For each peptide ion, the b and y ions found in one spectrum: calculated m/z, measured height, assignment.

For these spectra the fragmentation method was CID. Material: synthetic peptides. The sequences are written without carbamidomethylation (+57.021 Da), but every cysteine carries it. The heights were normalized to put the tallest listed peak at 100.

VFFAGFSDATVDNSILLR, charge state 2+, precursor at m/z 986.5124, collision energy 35
1303.685 <100> y12,
1216.653 <72> y11,
1507.775 <53> y14,
669.340 <37> b6,
1450.754 <35> y13,
789.910 <33> y15^2,
942.436 <31> b9,
401.287 <30> y3,
830.473 <25> y7,
601.403 <23> y5,
1142.552 <21> b11,
1797.906 <21> b17,
1571.738 <18> b15,
1030.589 <15> y9,
522.271 <14> b5,
929.541 <14> y8,
871.398 <14> b8,
1257.579 <14> b12,
514.371 <12> y4,
1578.812 <12> y15,
1684.822 <12> b16,
756.372 <11> b7,
1371.622 <11> b13,
936.978 <11> y17^2,
1043.483 <11> b10,
1101.626 <10> y10,
394.213 <10> b3,
754.391 <9> y14^2,
1458.654 <9> b14,
715.446 <9> y6,
465.250 <8> b4,
725.880 <7> y13^2,
288.203 <6> y2,
1725.881 <4> y16,
652.346 <2> y12^2

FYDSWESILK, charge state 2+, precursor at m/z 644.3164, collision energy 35
977.494 <100> y8,
862.467 <25> y7,
311.139 <19> b2,
589.356 <17> y5,
775.435 <17> y6,
426.166 <14> b3,
460.313 <13> y4,
1141.520 <7> b9,
513.198 <6> b4,
1140.557 <6> y9,
828.320 <5> b6,
699.277 <4> b5,
260.197 <3> y2,
570.782 <3> y9^2,
1028.436 <3> b8,
373.281 <2> y3,
915.352 <1> b7,
489.251 <1> y8^2,
431.737 <1> y7^2

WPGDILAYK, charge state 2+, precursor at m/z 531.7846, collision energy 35
876.483 <100> y8,
438.745 <83> y8^2,
779.430 <64> y7,
494.297 <63> y4,
381.213 <52> y3,
722.408 <49> y6,
310.176 <32> y2,
607.381 <27> y5,
284.139 <11> b2,
916.456 <9> b8,
456.188 <6> b4,
341.161 <4> b3,
753.393 <4> b7,
682.356 <2> b6,
569.272 <1> b5,
304.194 <1> y5^2

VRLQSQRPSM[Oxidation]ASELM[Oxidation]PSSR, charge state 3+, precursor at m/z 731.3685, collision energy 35
712.410 <100> b6,
706.355 <57> y6,
600.319 <57> b10^2,
679.354 <45> b12^2,
584.352 <44> b5,
434.759 <43> b7^2,
743.875 <31> b13^2,
873.935 <30> b15^2,
848.393 <29> y15^2,
446.236 <29> y4,
868.511 <28> b7,
635.838 <22> b11^2,
662.797 <21> y12^2,
570.755 <20> y10^2,
418.203 <20> y7^2,
835.398 <19> y7,
1047.015 <17> y18^2,
965.564 <17> b8,
614.271 <17> y11^2,
965.977 <16> b17^2,
993.467 <15> y9,
800.417 <15> b14^2,
497.237 <12> y9^2,
497.319 <12> b4,
922.430 <8> y8,
922.461 <8> b16^2,
256.177 <8> b2,
1140.502 <7> y10,
483.286 <7> b8^2,
1199.631 <5> b10,
369.261 <5> b3,
297.139 <4> y5^2,
461.719 <4> y8^2,
262.151 <4> y2,
349.183 <3> y3,
1486.743 <2> b13,
249.163 <2> b4^2,
1270.668 <2> b11,
292.679 <2> b5^2,
1052.596 <1> b9

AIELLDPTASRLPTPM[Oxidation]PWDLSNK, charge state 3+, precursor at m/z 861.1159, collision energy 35
963.991 <100> y17^2,
1021.504 <84> y18^2,
1078.046 <38> y19^2,
1199.110 <29> y21^2,
829.422 <20> y14^2,
540.339 <15> b5,
655.366 <14> b6,
427.255 <11> b4,
752.419 <8> b7,
788.441 <8> b15^2,
785.906 <7> y13^2,
552.263 <7> y9^2,
1280.721 <6> b12,
651.313 <5> y11^2,
1061.038 <5> b19^2,
1204.567 <5> y10,
915.464 <5> y16^2,
1301.620 <4> y11,
584.322 <4> b11^2,
1218.117 <4> b22^2,
1161.096 <4> b21^2,
1003.524 <4> b18^2,
924.504 <4> b9,
1167.637 <4> b11,
689.390 <4> b13^2,
1103.519 <3> y9,
314.171 <3> b3,
1117.580 <3> b20^2,
1478.821 <3> b14,
707.855 <3> y12^2,
576.299 <2> y5,
461.272 <2> y4,
910.485 <2> b17^2,
348.188 <2> y3,
1011.536 <2> b10,
864.941 <2> y15^2,
261.156 <2> y2,
1575.874 <1> b15,
430.219 <1> y7^2,
1255.652 <1> y22^2,
861.958 <1> b16^2,
1377.774 <1> b13,
1414.703 <1> y12

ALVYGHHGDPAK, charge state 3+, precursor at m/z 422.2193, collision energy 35
540.765 <100> y10^2,
491.230 <30> y9^2,
185.128 <17> b2,
315.203 <15> y3,
475.728 <12> b9^2,
409.699 <8> y8^2,
284.197 <5> b3,
597.307 <3> y11^2,
158.105 <1> y3^2,
559.773 <1> b11^2,
624.310 <1> y6,
381.188 <1> y7^2,
487.251 <1> y5,
447.260 <1> b4,
504.282 <1> b5,
389.703 <1> b7^2,
147.113 <1> y1,
312.659 <1> y6^2,
524.254 <1> b10^2,
818.390 <1> y8,
430.230 <1> y4,
641.341 <1> b6,
218.150 <1> y2,
761.369 <1> y7,
244.129 <1> y5^2,
321.174 <1> b6^2,
835.421 <1> b8,
778.399 <1> b7,
981.454 <1> y9,
950.448 <1> b9

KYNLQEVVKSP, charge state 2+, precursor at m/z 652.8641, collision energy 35
595.332 <100> b10^2,
974.531 <40> b8,
1102.625 <29> b9,
875.462 <12> b7,
519.293 <5> b4,
551.816 <5> b9^2,
203.103 <5> y2,
1176.626 <4> y10,
776.394 <4> b6,
331.198 <3> y3,
899.520 <2> y8,
588.817 <2> y10^2,
1189.658 <2> b10,
529.334 <2> y5,
1013.563 <2> y9,
786.436 <2> y7,
430.266 <2> y4,
438.235 <2> b7^2,
507.285 <1> y9^2,
406.208 <1> b3,
487.769 <1> b8^2,
292.166 <1> b2,
450.263 <1> y8^2,
658.377 <1> y6,
324.179 <1> b5^2,
265.171 <1> y5^2,
647.351 <1> b5

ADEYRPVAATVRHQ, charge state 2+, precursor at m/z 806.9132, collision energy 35
713.881 <100> y12^2,
649.360 <41> y11^2,
978.548 <27> y9,
665.349 <16> b12^2,
733.879 <9> b13^2,
635.278 <7> b5,
640.353 <7> y5,
711.390 <4> y6,
782.427 <3> y7,
771.395 <2> y13^2,
1173.590 <2> b11,
1329.691 <2> b12,
284.135 <1> y2,
567.828 <1> y10^2,
1074.521 <1> b10,
479.177 <1> b4,
489.778 <1> y9^2,
539.305 <1> y4,
973.474 <1> b9,
902.437 <1> b8,
440.236 <1> y3,
316.114 <1> b3,
881.495 <1> y8,
732.331 <1> b6,
831.400 <1> b7,
1466.750 <1> b13,
587.299 <1> b11^2,
391.717 <1> y7^2,
441.251 <1> y8^2,
416.203 <1> b7^2,
487.241 <1> b9^2,
1134.649 <1> y10,
1297.712 <1> y11

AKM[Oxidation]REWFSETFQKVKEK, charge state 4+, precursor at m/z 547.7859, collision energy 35
504.298 <100> y8^2,
681.344 <99> b16^3,
663.668 <95> y15^3,
612.335 <92> y10^2,
483.237 <71> b7^2,
715.332 <70> b11^2,
779.361 <68> b12^2,
631.414 <64> y5,
706.366 <64> y16^3,
503.276 <60> b4,
503.319 <60> y4,
632.318 <56> b5,
638.329 <50> b15^3,
591.274 <47> b9^2,
614.656 <41> y14^3,
685.869 <34> y11^2,
519.910 <33> b12^3,
409.703 <32> b6^2,
843.409 <31> b13^2,
843.430 <31> y13^2,
568.819 <20> y9^2,
595.631 <19> b14^3,
778.909 <17> y12^2,
316.663 <16> b5^2,
404.250 <16> y3,
276.155 <15> y2,
892.943 <14> b14^2,
453.774 <14> y7^2,
759.472 <13> y6,
477.224 <12> b11^3,
200.139 <11> b2,
428.201 <11> b10^3,
818.398 <10> b6,
965.466 <9> b7,
457.582 <8> y11^3,
252.142 <6> b4^2,
252.163 <6> y4^2,
562.608 <6> b13^3,
562.623 <6> y13^3,
394.518 <6> b9^3,
302.852 <5> y7^3,
347.175 <4> b3,
956.991 <4> b15^2,
380.240 <4> y6^2,
351.504 <4> b8^3,
906.541 <3> y7,
211.143 <3> y5^3,
211.444 <3> b5^3,
379.549 <3> y9^3,
1007.588 <2> y8,
1181.541 <2> b9,
1052.498 <2> b8,
273.471 <1> b6^3,
1282.589 <1> b10,
322.494 <1> b7^3,
408.559 <1> y10^3,
253.829 <1> y6^3,
1136.631 <1> y9,
1223.663 <1> y10,
1021.512 <1> b16^2,
1429.657 <1> b11

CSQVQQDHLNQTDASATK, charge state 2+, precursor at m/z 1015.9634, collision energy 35
935.443 <100> y9,
1185.586 <86> y11,
1554.660 <67> b13,
1300.613 <50> y12,
477.267 <49> y5,
1096.484 <47> b9,
1048.527 <41> y10,
1556.730 <39> y14,
1428.671 <31> y13,
983.400 <30> b8,
828.403 <30> y15^2,
693.341 <28> y7,
1338.586 <27> b11,
475.197 <26> b4,
1625.697 <21> b14,
942.911 <18> b17^2,
821.400 <16> y8,
846.341 <15> b7,
376.129 <15> b3,
1210.527 <14> b10,
778.869 <14> y14^2,
1439.633 <14> b12,
406.230 <13> y4,
592.294 <12> y6,
731.314 <11> b6,
1712.729 <11> b15,
1783.766 <11> b16,
1783.857 <11> y16,
856.868 <11> b15^2,
892.387 <10> b16^2,
892.432 <10> y16^2,
603.255 <8> b5,
1655.798 <7> y15,
319.198 <6> y3,
720.320 <5> b12^2,
777.834 <4> b13^2,
593.297 <3> y11^2,
468.225 <2> y9^2,
650.810 <1> y12^2,
1884.814 <1> b17

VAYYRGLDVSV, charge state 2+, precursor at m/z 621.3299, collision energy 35
1037.542 <100> b9,
562.790 <86> b10^2,
519.274 <39> b9^2,
205.118 <36> y2,
536.277 <33> y9^2,
823.446 <32> b7,
938.473 <32> b8,
653.341 <17> b5,
1071.547 <17> y9,
419.214 <17> y4,
589.319 <16> y6,
469.740 <14> b8^2,
571.796 <14> y10^2,
908.484 <13> y8,
532.298 <11> y5,
1124.573 <8> b10,
304.187 <8> y3,
745.420 <7> y7,
334.176 <4> b3,
412.227 <2> b7^2,
1142.584 <2> y10,
710.362 <2> b6,
327.174 <2> b5^2,
373.214 <1> y7^2

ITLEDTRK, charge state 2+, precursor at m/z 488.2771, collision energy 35
381.211 <100> y6^2,
761.415 <95> y6,
431.735 <94> y7^2,
648.331 <62> y5,
404.262 <44> y3,
519.289 <35> y4,
215.139 <29> b2,
862.463 <16> y7,
572.293 <13> b5,
829.441 <11> b7,
457.266 <7> b4,
303.214 <3> y2,
415.224 <3> b7^2,
328.223 <2> b3,
324.669 <2> y5^2,
147.113 <2> y1,
673.340 <1> b6,
260.148 <1> y4^2